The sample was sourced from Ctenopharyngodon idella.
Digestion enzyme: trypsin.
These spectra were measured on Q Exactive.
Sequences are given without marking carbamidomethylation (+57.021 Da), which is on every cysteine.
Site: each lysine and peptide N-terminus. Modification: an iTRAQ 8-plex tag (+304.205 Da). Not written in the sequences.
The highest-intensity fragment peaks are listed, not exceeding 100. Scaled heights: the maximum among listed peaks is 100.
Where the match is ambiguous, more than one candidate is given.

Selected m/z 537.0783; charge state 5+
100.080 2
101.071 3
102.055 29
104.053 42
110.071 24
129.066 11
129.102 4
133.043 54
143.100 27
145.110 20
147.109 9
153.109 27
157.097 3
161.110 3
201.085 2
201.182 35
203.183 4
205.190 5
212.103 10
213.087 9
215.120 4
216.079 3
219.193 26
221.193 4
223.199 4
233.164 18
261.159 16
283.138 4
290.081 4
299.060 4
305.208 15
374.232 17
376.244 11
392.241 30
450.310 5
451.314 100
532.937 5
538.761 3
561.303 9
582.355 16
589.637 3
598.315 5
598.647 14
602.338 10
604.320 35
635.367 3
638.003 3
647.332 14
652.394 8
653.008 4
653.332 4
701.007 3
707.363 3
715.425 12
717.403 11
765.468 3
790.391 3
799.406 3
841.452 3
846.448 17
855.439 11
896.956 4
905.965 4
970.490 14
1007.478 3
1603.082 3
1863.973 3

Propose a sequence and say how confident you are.
1. SPDLECHIRPSLTECMK	0.99

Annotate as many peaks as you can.
| m/z | ion |
|---|---|
| 102.055 | imm E |
| 104.053 | imm M |
| 110.071 | imm H |
| 133.043 | imm C(cam) |
| 305.208 | intact tag |
| 392.241 | b1 |
| 451.314 | y1 |
| 532.937 | b11³⁺ |
| 582.355 | y2 |
| 604.320 | b3 |
| 647.332 | b14³⁺ |
| 717.403 | b4 |
| 790.391 | b11-NH3²⁺ |
| 846.448 | b5 |
| 855.439 | b12²⁺ |
| 896.956 | b13-H2O²⁺ |
| 905.965 | b13²⁺ |
| 970.490 | b14²⁺ |

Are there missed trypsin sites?
Missed sites: 0.